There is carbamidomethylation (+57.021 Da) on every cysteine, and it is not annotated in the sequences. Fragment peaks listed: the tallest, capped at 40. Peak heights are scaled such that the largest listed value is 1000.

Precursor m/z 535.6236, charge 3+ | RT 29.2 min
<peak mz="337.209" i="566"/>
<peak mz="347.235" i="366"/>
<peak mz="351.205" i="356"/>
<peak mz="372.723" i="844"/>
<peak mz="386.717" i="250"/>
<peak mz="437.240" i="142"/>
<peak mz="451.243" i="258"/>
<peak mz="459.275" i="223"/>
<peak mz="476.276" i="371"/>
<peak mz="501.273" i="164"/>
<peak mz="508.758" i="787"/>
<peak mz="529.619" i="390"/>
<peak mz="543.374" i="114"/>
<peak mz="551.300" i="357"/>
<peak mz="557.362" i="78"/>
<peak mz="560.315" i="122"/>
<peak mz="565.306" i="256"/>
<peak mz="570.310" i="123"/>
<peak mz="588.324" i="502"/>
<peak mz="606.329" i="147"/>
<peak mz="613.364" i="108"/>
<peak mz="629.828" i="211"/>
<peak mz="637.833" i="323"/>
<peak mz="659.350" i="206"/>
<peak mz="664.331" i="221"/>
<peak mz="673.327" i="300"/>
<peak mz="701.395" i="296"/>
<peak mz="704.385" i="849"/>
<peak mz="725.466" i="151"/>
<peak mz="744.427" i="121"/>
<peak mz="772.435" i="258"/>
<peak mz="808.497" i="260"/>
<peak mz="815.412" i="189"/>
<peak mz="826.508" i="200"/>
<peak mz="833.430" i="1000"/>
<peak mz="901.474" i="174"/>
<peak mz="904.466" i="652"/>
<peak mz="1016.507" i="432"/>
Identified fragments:
347.235 → y3
351.205 → b6(2+)
386.717 → b7(2+)
451.243 → b8(2+)
459.275 → b4
476.276 → y4
508.758 → b9(2+)
529.619 → precursor-H2O(3+)
560.315 → a5
565.306 → b10(2+)
570.310 → b5-H2O
588.324 → b5
629.828 → b11(2+)
637.833 → y11(2+)
664.331 → b12-H2O(2+)
673.327 → b12(2+)
701.395 → b6
704.385 → y6
772.435 → b7
815.412 → y7-H2O
833.430 → y7
901.474 → b8
904.466 → y8
1016.507 → b9
Interpretation: SSRKELAEDIESLK, 0.99
Modified residues: none; Chemical formula: C67H117N19O26; Monoisotopic mass: 1603.8417 Da; Error: +4.5 ppm; Explained intensity: 72%; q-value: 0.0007; Observed mass: 1603.849 Da

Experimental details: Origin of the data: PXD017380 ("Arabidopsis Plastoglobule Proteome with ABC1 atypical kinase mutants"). The origin of the sample is Arabidopsis thaliana. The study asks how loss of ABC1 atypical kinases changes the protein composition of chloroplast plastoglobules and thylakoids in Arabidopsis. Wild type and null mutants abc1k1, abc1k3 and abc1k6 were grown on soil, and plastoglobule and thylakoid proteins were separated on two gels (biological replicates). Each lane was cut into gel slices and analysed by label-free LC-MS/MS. Recorded for this sample: strain: Col-0; time: 2.5 weeks growth; medium: soil, 16 hour photoperiod. Proteolytic enzyme: trypsin. Instrument = Q Exactive.